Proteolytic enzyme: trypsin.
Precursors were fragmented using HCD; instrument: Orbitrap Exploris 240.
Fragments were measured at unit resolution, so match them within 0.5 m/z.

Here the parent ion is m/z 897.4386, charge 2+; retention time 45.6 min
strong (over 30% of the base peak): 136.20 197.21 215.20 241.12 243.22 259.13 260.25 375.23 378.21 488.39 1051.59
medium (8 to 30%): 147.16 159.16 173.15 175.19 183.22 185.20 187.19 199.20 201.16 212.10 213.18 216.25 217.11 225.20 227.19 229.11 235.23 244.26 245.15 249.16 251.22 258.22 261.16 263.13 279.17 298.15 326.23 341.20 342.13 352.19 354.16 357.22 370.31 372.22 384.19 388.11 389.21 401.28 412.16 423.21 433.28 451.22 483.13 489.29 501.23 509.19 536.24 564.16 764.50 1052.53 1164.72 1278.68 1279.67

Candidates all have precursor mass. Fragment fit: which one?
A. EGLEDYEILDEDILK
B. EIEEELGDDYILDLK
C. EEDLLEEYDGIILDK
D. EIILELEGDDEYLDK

B
Matches (b and y ions) = 5 for A, 10 for B, 4 for C and 3 for D.

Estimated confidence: 99%
Identified fragments:
215.20 → a2
488.39 → y4
243.22 → b2
136.20 → imm(Y)
260.25 → y2
1051.59 → y9
375.23 → y3
354.16 → b3-H2O
147.16 → y1
225.20 → b2-H2O
372.22 → b3
1052.53 → y9+i
1164.72 → y10
501.23 → b4
489.29 → y4+i
357.22 → y3-H2O
764.50 → y6